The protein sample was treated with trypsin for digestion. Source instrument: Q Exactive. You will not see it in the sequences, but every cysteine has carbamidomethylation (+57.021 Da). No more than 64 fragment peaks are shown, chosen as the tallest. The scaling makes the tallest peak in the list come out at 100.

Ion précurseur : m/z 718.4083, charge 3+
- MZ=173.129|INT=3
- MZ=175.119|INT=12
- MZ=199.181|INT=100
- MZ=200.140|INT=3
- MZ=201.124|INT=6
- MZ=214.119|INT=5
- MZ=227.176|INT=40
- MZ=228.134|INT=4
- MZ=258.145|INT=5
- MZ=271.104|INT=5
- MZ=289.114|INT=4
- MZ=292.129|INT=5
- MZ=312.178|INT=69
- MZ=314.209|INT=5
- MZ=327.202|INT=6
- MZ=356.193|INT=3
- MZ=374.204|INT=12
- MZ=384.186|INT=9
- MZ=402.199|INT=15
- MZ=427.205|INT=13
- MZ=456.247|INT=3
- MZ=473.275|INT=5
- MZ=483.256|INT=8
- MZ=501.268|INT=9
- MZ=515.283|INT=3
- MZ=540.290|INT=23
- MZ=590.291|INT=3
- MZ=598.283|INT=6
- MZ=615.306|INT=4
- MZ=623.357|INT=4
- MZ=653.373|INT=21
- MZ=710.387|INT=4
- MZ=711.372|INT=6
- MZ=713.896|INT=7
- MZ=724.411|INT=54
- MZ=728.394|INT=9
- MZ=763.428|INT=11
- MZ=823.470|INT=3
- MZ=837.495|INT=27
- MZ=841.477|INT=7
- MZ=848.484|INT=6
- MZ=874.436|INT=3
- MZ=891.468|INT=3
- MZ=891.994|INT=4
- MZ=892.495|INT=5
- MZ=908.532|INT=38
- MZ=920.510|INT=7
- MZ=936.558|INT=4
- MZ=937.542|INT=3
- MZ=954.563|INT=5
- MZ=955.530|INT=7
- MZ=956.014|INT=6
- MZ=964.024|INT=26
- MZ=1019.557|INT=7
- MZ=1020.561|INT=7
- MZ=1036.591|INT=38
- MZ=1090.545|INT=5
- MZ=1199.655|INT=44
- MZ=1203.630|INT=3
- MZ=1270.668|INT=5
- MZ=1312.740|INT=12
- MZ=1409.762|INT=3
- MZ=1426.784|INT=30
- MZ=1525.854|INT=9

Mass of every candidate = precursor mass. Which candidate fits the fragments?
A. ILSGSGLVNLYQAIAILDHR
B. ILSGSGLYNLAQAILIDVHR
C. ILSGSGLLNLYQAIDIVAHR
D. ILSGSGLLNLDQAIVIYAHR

A = ILSGSGLVNLYQAIAILDHR. Matched b and y ions: 25 for A, 13 for B, 14 for C and 12 for D.

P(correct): 99%
Assigned peaks:
mz,ion
199.18,a2
312.18,y2
724.41,y6
1199.66,y10
227.18,b2
908.53,y8
1036.59,y9
1426.78,y12
837.50,y7
964.02,y18++
540.29,y4
653.37,y5
427.21,y3
175.12,y1
1312.74,y11
763.43,y13++
1525.85,y13
1020.56,y19++
1019.56,y9-NH3
713.90,y12++
920.51,y17++
841.48,b9
201.12,int. LS
327.20,int. LVN
848.48,y15++
214.12,int. VN
314.21,b3
292.13,int. YQ
258.15,int. LSG
954.56,b10
892.50,y16++ M+1
289.11,int. SGSG
936.56,b10-H2O
228.13,int. NL
891.99,y16++
823.47,b9-H2O
173.13,int. LS-CO
515.28,b6
1409.76,y12-NH3
937.54,b10-NH3
200.14,int. NL-CO